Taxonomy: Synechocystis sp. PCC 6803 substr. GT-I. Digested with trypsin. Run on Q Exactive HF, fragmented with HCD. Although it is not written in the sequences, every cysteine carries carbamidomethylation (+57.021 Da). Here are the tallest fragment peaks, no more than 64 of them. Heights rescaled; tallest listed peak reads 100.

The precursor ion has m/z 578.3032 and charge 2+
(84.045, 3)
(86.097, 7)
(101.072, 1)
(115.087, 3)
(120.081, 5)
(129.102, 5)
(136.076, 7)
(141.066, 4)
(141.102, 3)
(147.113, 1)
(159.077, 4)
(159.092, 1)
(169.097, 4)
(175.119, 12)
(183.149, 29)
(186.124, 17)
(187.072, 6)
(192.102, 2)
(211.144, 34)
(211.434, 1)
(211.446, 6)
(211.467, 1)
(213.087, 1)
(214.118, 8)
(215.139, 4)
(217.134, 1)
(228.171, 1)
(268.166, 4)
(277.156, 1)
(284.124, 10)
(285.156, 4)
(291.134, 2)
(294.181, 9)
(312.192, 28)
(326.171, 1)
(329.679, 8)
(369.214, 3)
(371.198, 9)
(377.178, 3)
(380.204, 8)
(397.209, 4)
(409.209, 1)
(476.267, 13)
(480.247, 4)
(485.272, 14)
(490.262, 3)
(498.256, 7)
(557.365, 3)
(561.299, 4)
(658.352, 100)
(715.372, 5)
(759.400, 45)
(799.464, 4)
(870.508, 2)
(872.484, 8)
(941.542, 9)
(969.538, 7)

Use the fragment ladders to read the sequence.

At charge 2+, a precursor m/z of 578.3032 gives a neutral mass of 1154.592 Da.

y ions, from the C-terminus, starting at water plus a proton (19.018):
y1 175.119: +156.101 = R
y3 377.178: +202.059 = a mass that would fit A + M, or D + S
y4 490.262: +113.084 = L/I
y5 561.299: +71.037 = A
y6 658.352: +97.053 = P
y7 759.400: +101.048 = T
y8 872.484: +113.084 = L/I
y9 969.538: +97.054 = P
MH+ exceeds the last y ion by 186.06, corresponding to a mass that would fit W, or A + D, or E + G

From the N-terminus, the b series, with one proton (1.007) as its origin:
b(n) 187.072: +186.065 = a mass that would fit W, or A + D, or E + G
b(n) 284.124: +97.052 = P
b(n) 397.209: +113.085 = L/I
b(n) 498.256: +101.047 = T

Reading, N- to C-terminus: <gap 186.065>PLTPAL<gap 202.059>R (unresolved stretches are given as masses). L is written for L/I.

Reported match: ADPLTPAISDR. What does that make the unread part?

186.065 Da is AD, whose residues add up to 186.064.
202.059 Da is SD, whose residues add up to 202.059.
The whole peptide comes to 1154.593 Da, against 1154.592 measured.

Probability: 0.99
Fragment annotation: 175.119 -> y1; 377.178 -> y3; 490.262 -> y4; 561.299 -> y5; 658.352 -> y6; 329.679 -> y6^2; 759.400 -> y7; 380.204 -> y7^2; 872.484 -> y8; 969.538 -> y9; 485.272 -> y9^2; 187.072 -> b2; 284.124 -> b3; 397.209 -> b4; 498.256 -> b5; 371.198 -> y7-H2O^2; 476.267 -> y9-H2O^2; 480.247 -> b5-H2O; 159.077 -> a2; 369.214 -> a4; 141.102 -> internal PA-CO; 169.097 -> internal PA; 183.149 -> internal PL-CO; 211.144 -> internal PL; 213.087 -> internal DP; 215.139 -> internal LT; 294.181 -> internal PLT-H2O; 312.192 -> internal PLT; 326.171 -> internal DPL; 86.097 -> immonium L/I